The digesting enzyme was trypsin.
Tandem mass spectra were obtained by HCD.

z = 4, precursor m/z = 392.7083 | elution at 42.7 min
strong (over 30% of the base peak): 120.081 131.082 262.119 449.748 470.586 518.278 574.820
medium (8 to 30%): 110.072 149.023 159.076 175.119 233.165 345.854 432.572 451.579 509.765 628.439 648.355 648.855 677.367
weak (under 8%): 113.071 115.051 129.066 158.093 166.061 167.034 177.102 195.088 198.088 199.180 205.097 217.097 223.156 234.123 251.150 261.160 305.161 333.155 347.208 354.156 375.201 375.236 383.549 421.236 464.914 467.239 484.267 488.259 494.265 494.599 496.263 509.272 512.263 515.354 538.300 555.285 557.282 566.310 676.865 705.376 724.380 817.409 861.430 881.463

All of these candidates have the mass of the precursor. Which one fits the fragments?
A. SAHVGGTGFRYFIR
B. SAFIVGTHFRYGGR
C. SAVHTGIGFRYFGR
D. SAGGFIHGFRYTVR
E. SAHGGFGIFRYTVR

Select D (SAGGFIHGFRYTVR). Matched ions (b and y): 5 for A, 5 for B, 5 for C, 17 for D and 8 for E.

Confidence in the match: 0.99
Labelled peaks: immonium H 110.072, internal GG 115.051, immonium F 120.081, internal AG 129.066, a2 131.082, y1-NH3 158.093, b2 159.076, y1 175.119, internal GF-CO 177.102, internal HG 195.088, b3-H2O 198.088, internal GF 205.097, internal IH-CO 223.156, internal FI-CO 233.165, internal IH 251.150, internal FI 261.160, internal GGF 262.119, internal AGGF 333.155, y8³⁺ 345.854, internal GGFI 375.201, y3 375.236, y9³⁺ 383.549, y6²⁺ 421.236, y10³⁺ 432.572, y7²⁺ 449.748, y11³⁺ 451.579, internal FRY 467.239, y12³⁺ 470.586, y13³⁺ 494.265, y13³⁺ 13C 494.599, y8-H2O²⁺ 509.272, y8-NH3²⁺ 509.765, y8²⁺ 518.278, y4 538.300, y9-NH3²⁺ 566.310, y9²⁺ 574.820, y10²⁺ 648.355, y10²⁺ 13C 648.855, y11²⁺ 676.865, y5-NH3 677.367, y12²⁺ 705.376, y7-NH3 881.463